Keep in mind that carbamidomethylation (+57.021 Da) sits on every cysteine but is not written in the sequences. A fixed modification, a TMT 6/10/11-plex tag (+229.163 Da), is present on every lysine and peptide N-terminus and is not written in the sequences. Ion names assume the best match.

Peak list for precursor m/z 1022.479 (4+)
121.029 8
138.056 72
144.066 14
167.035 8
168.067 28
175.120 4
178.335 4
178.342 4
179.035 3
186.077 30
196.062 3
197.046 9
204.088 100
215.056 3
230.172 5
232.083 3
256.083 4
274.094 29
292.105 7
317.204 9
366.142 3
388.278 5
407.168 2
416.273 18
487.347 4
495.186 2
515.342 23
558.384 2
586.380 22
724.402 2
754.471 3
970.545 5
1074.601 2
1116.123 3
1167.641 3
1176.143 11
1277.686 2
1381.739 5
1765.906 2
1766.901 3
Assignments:
204.088,oxonium HexNAc
138.056,oxonium HexNAc fragment
186.077,oxonium HexNAc-H2O
274.094,oxonium NeuAc-H2O
168.067,oxonium HexNAc-2H2O
515.342,b_3
586.380,b_4
416.273,b_2
144.066,oxonium HexNAc fragment
1176.143,Y1++
317.204,b_1
292.105,oxonium NeuAc
388.278,a_2
230.172,tag ion
970.545,b_8
487.347,a_3
175.120,y_1
366.142,oxonium HexHexNAc
754.471,b_6
1074.601,Y0++
1277.686,Y2++
558.384,a_4
724.402,y_6
Peptide: SVVAPATDGGLNLTSTFLR with an N-glycan of about 1939 Da, composition not settled (fairly confident, 90%)
Observed mass: 4085.887 Da

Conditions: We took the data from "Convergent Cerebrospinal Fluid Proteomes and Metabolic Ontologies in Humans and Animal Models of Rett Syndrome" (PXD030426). The study covers Homo sapiens and Rattus norvegicus. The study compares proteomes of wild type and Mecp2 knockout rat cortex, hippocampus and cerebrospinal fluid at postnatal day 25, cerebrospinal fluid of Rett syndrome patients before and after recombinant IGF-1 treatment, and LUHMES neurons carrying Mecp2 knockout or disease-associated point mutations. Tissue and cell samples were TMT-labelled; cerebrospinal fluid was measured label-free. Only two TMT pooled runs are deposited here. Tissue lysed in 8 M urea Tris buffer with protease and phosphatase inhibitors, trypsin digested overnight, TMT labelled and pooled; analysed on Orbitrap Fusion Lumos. Digestion: trypsin. These are HCD spectra acquired on Orbitrap Fusion Lumos.